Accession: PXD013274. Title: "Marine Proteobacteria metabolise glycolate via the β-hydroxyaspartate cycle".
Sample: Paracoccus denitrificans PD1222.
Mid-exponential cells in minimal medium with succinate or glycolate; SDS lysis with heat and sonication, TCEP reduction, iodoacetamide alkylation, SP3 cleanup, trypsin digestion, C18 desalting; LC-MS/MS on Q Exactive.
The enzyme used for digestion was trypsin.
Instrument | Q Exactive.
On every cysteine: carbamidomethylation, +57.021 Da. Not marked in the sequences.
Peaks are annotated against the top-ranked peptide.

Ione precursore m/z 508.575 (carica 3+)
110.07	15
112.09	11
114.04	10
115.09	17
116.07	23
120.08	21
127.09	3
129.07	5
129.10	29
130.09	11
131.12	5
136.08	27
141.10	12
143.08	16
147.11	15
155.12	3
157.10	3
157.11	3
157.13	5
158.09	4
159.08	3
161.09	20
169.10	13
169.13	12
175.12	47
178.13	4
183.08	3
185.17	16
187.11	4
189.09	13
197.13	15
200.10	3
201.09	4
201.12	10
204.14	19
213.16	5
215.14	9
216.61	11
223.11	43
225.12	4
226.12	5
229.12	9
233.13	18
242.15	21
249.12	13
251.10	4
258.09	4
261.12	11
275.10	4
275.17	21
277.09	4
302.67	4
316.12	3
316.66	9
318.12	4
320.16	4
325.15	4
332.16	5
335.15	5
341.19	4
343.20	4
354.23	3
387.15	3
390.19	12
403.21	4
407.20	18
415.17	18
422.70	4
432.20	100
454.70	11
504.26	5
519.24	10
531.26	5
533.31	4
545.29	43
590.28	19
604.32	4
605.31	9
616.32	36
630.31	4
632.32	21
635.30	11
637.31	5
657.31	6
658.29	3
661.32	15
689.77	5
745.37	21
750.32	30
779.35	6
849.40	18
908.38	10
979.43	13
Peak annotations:
mz,ion
175.12,y(1)
335.15,y(2)
432.20,y(3)
216.61,y(3)^2
545.29,y(4)
616.32,y(5)
745.37,y(6)
637.31,y(10)^2
251.10,b(2)
407.20,b(3)
504.26,b(4)
632.32,b(5)
316.66,b(5)^2
779.35,b(6)
454.70,b(7)^2
979.43,b(8)
157.11,y(1)-H2O
158.09,y(1)-NH3
318.12,y(2)-NH3
415.17,y(3)-NH3
605.31,y(10)-CH4SO^2
223.11,a(2)
604.32,a(5)
183.08,int(EA-H2O)
201.09,int(EA)
226.12,int(PQ)
258.09,int(PC)
277.09,int(M[Oxidation]E)
112.09,R-NH3 immonium
136.08,Y immonium
Proposed sequence: SYRPQM[Oxidation]EALPCR
Match confidence: 0.99
Chemical formula: C63H102N20O20S2 | Matched intensity: 44% | From protein: prephenate dehydratase (Pden_1809, A1B312) | Protein positions: 26-37 | Species: Paracoccus denitrificans | Residues the ladder does not order: S1-Y2